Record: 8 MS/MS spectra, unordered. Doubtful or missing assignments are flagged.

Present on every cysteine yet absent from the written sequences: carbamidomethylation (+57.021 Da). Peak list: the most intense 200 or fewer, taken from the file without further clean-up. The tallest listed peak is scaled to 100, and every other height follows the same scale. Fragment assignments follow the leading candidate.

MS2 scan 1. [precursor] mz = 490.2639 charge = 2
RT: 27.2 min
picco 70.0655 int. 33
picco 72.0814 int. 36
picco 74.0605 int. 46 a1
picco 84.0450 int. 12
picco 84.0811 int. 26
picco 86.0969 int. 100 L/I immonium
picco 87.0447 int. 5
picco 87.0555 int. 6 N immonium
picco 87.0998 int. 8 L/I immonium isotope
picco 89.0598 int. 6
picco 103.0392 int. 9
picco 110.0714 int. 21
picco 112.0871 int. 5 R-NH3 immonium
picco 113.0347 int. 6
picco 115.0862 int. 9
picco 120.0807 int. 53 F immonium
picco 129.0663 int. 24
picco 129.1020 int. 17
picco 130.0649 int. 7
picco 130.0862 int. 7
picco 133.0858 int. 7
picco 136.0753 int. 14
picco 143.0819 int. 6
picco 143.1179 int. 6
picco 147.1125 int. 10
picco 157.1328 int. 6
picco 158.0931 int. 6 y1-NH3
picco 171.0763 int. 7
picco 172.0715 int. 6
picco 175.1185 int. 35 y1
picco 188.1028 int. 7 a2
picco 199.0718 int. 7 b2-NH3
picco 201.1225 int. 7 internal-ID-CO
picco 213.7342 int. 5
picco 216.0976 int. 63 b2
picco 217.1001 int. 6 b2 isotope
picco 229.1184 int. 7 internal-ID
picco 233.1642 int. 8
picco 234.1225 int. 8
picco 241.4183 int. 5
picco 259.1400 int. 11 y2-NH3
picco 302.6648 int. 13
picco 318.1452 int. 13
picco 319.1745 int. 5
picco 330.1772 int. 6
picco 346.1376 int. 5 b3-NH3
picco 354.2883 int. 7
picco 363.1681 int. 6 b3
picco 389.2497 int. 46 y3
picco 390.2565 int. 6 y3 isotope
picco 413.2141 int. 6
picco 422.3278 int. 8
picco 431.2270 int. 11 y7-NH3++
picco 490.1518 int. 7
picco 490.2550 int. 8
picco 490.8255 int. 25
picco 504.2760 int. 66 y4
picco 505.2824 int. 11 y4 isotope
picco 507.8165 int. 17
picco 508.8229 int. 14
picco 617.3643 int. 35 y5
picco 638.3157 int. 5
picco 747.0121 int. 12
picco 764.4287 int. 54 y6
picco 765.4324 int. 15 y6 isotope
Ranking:
1. TNFIDLTR (0.98)

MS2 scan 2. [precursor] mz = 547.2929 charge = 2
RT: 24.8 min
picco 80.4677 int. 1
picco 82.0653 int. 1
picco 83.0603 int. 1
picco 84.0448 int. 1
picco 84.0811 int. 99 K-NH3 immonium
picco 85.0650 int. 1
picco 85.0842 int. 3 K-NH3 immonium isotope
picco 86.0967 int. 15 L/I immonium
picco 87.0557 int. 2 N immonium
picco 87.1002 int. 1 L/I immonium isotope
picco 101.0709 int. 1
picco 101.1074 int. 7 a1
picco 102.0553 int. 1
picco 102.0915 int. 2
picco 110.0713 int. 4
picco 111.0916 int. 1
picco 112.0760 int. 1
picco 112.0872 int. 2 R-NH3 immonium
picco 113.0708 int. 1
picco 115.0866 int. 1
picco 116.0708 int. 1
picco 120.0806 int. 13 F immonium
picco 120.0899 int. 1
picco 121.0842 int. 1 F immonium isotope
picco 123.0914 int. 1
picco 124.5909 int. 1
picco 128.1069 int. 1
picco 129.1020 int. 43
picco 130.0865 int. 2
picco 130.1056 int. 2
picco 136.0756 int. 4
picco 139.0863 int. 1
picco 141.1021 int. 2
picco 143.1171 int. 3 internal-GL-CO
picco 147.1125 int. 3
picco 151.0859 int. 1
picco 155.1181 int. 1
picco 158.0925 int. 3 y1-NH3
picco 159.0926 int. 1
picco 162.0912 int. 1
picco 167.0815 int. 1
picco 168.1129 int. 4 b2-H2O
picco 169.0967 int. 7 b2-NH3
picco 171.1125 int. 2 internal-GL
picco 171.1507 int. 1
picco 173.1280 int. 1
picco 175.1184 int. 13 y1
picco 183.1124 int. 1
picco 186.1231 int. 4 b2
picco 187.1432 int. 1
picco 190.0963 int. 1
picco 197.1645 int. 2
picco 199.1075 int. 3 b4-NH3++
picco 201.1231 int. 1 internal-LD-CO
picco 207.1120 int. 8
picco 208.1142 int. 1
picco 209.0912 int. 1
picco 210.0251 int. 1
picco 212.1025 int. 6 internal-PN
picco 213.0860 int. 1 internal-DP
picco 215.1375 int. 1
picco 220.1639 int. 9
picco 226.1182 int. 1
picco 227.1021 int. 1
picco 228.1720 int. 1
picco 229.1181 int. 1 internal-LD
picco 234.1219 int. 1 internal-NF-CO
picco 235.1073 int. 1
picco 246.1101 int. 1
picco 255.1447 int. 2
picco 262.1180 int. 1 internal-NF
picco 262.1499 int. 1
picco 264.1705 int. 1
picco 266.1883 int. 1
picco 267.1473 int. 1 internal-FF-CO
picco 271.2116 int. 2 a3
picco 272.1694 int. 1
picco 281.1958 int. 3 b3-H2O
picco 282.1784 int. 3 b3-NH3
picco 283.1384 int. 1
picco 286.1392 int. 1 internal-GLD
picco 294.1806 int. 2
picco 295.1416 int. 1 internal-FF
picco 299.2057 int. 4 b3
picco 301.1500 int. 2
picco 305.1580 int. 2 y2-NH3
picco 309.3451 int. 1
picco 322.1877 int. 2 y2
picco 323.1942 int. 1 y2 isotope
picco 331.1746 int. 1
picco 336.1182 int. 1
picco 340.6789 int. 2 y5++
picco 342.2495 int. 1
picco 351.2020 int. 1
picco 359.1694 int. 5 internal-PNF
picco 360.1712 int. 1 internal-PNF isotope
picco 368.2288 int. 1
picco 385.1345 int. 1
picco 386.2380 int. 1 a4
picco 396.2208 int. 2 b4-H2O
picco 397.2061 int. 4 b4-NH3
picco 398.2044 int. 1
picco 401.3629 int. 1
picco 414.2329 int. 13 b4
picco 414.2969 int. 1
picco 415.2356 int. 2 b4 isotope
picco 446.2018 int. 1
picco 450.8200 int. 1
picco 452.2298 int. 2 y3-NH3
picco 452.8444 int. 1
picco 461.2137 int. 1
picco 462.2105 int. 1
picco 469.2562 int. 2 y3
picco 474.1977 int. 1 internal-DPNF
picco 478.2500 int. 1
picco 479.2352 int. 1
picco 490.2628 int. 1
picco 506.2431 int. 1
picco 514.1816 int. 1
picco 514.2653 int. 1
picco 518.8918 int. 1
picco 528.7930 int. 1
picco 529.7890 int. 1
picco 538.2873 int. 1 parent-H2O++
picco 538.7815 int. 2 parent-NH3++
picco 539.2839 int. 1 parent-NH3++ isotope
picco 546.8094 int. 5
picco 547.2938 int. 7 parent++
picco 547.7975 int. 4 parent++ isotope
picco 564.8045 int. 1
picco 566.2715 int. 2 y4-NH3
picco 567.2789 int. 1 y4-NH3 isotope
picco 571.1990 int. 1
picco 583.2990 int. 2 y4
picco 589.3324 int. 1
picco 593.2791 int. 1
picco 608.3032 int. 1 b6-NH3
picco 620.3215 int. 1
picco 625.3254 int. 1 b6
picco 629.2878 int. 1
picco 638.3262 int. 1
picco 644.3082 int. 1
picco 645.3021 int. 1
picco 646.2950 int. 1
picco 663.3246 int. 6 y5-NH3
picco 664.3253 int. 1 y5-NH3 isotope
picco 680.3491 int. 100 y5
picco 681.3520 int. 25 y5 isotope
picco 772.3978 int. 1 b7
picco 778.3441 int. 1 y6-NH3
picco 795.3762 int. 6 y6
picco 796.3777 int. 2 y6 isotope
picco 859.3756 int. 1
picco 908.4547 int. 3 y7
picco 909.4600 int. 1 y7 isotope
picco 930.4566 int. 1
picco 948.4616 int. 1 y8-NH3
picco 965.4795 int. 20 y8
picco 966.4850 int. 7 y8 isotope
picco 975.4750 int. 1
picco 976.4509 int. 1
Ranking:
1. KGLDPNFFR (0.99)

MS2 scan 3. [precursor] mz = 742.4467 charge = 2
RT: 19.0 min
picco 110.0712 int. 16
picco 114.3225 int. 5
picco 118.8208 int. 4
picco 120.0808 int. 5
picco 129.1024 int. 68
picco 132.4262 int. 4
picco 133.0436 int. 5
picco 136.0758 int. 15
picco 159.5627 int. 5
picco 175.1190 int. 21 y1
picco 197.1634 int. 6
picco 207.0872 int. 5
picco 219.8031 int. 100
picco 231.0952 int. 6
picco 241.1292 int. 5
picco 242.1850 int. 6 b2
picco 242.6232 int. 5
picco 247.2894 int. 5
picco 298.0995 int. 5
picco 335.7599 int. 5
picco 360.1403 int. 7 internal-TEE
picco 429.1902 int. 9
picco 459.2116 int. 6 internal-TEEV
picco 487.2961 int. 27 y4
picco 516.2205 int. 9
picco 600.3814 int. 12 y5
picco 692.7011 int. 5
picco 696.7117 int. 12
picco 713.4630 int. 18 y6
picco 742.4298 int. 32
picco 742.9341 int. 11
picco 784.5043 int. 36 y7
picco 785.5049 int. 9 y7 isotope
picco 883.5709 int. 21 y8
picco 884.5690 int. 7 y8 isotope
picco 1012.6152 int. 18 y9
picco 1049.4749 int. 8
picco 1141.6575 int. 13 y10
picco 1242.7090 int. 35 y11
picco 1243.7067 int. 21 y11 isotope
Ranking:
1. KITEEVAIIPSKR (0.99)

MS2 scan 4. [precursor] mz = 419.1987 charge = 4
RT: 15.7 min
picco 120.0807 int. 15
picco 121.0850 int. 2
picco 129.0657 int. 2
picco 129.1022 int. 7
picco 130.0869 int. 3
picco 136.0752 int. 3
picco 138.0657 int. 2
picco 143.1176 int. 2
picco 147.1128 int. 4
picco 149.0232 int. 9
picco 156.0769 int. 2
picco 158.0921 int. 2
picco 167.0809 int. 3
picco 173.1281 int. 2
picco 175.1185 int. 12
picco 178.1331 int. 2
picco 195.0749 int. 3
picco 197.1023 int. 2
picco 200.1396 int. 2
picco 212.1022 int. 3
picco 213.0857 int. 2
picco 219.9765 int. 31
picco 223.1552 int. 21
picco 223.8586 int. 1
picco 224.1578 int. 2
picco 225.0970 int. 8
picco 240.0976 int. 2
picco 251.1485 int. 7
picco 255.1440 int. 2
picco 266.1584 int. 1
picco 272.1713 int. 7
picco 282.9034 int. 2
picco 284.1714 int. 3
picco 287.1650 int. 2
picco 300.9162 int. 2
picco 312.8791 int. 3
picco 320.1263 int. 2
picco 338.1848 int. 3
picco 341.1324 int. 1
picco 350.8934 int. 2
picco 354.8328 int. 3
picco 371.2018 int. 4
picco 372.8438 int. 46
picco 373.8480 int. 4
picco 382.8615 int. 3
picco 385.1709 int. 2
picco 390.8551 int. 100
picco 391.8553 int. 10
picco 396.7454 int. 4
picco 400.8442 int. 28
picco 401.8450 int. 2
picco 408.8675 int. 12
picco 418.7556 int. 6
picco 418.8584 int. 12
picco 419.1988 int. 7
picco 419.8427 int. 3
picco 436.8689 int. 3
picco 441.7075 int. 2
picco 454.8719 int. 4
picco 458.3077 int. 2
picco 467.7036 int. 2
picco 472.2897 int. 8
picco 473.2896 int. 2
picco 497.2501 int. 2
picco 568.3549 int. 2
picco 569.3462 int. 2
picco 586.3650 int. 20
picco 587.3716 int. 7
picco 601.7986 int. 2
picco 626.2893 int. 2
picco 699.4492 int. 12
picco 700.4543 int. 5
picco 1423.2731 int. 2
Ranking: none found

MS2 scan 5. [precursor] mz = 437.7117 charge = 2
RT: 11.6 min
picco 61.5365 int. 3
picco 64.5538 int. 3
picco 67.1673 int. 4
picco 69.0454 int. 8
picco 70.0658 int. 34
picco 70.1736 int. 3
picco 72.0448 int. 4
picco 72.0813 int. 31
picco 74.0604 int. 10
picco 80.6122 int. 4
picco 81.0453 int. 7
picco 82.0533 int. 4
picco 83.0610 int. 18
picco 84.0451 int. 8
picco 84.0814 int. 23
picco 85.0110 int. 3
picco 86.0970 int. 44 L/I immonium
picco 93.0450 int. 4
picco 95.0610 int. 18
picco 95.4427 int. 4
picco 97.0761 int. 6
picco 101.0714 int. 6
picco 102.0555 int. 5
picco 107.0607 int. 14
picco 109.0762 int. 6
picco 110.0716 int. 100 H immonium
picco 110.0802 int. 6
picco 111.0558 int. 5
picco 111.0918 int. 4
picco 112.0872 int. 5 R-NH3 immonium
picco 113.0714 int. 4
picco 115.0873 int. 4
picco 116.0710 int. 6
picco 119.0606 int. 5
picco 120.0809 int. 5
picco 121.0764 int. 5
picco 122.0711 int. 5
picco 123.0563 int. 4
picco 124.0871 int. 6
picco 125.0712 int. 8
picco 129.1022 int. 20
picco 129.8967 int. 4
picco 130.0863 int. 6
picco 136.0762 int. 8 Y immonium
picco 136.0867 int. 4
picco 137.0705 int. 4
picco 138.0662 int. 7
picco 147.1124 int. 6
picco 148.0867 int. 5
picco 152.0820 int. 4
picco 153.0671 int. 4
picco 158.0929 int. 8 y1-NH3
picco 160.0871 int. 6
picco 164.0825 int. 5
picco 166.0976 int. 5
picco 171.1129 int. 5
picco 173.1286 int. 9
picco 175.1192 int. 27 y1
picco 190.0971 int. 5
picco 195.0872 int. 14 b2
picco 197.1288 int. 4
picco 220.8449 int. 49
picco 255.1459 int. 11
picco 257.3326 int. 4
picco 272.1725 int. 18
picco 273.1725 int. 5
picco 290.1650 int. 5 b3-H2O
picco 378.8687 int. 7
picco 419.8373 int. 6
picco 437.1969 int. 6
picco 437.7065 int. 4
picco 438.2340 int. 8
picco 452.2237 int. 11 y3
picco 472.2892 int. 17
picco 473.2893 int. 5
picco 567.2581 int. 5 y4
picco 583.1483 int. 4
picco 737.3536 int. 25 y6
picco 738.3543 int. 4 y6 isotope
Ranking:
1. HGLDNYR (0.75)

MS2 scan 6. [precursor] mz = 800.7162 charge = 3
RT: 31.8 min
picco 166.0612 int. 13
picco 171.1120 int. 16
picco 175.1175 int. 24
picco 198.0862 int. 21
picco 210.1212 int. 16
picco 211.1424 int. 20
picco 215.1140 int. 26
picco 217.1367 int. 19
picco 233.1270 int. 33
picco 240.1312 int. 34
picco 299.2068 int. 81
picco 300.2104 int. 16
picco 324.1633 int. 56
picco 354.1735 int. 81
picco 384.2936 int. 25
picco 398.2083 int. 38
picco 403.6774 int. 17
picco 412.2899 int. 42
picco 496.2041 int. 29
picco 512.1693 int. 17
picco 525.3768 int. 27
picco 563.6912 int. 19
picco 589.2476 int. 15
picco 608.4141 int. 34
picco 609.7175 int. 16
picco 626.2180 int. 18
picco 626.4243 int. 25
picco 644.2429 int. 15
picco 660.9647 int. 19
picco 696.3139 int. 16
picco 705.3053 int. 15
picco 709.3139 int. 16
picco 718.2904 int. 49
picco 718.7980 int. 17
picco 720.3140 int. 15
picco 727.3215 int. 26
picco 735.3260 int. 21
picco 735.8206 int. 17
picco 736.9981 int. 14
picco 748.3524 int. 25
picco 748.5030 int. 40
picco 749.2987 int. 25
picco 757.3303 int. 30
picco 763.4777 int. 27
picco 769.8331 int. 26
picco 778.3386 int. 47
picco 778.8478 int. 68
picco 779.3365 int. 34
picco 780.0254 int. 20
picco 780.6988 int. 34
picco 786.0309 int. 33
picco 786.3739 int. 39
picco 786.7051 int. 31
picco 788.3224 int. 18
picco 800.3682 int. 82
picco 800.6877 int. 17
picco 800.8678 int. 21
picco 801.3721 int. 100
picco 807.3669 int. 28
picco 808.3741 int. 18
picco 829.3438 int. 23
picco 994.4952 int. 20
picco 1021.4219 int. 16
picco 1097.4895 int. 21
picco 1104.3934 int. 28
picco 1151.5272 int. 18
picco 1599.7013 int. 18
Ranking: no reliable match

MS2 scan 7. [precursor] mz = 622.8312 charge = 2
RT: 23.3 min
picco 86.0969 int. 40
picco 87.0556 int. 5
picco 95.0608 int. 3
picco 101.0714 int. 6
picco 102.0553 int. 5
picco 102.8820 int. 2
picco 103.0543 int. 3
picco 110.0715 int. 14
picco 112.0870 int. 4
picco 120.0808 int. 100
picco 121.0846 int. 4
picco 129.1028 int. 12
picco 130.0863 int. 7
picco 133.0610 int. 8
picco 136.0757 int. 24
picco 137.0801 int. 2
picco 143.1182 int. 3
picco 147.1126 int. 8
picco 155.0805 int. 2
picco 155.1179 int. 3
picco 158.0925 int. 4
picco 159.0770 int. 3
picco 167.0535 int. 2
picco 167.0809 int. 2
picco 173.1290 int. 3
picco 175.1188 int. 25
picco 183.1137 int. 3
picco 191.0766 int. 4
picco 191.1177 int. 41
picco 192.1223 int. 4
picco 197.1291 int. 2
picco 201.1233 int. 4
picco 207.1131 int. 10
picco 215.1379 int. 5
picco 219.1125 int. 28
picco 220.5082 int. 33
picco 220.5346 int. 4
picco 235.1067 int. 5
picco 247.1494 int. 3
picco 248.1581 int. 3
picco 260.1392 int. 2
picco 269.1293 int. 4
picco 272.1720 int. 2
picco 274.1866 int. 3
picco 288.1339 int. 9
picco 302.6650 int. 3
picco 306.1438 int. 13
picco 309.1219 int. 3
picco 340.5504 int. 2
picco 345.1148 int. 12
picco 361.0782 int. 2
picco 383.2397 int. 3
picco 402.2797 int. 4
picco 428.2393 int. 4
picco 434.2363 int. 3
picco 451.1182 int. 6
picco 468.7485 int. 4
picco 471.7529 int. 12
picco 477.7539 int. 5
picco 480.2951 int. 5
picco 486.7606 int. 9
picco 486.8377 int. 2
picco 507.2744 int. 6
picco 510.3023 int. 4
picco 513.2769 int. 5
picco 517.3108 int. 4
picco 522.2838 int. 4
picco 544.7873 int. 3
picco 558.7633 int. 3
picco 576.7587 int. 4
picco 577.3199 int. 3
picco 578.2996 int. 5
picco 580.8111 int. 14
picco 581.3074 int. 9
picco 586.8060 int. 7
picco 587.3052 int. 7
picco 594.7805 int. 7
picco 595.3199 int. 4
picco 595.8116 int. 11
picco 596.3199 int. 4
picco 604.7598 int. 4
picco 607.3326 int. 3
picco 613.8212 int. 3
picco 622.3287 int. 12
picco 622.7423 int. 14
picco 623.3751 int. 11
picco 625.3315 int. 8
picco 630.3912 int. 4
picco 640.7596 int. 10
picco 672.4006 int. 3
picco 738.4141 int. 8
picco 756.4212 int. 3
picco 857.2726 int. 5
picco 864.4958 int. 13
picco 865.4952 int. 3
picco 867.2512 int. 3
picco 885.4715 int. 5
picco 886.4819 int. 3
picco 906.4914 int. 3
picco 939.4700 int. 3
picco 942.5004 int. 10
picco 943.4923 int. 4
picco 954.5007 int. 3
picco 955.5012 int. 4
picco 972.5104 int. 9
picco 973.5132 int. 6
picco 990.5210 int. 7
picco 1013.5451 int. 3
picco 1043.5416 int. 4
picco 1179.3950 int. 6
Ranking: no confident match

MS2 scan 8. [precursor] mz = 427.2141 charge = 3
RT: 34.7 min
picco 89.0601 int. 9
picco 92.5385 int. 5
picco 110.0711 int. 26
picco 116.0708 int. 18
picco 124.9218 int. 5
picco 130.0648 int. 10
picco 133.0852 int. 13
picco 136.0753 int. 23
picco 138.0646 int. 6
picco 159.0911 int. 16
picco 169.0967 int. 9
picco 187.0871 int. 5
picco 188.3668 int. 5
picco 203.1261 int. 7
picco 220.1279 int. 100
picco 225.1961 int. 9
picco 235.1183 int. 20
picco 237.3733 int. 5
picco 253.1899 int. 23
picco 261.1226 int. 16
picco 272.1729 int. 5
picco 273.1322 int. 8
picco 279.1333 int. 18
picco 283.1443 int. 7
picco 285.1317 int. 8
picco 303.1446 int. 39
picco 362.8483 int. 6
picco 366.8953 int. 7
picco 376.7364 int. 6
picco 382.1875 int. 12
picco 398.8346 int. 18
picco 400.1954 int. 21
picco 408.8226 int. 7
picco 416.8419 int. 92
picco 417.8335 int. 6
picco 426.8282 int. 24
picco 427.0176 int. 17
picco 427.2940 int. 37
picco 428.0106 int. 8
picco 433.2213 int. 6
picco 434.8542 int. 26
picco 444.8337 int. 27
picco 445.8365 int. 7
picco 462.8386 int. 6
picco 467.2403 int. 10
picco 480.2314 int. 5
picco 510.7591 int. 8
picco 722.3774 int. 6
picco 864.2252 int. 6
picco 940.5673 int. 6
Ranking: no peptide assigned

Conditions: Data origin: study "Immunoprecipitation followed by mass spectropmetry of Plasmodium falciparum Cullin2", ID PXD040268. Sample source (organism): Plasmodium falciparum 3D7. The sample: material: asexual blood-stage parasites (saponin-isolated); extract: anti-HA immunoprecipitate. For digestion, trypsin was used. Instrument: Q Exactive HF, HCD.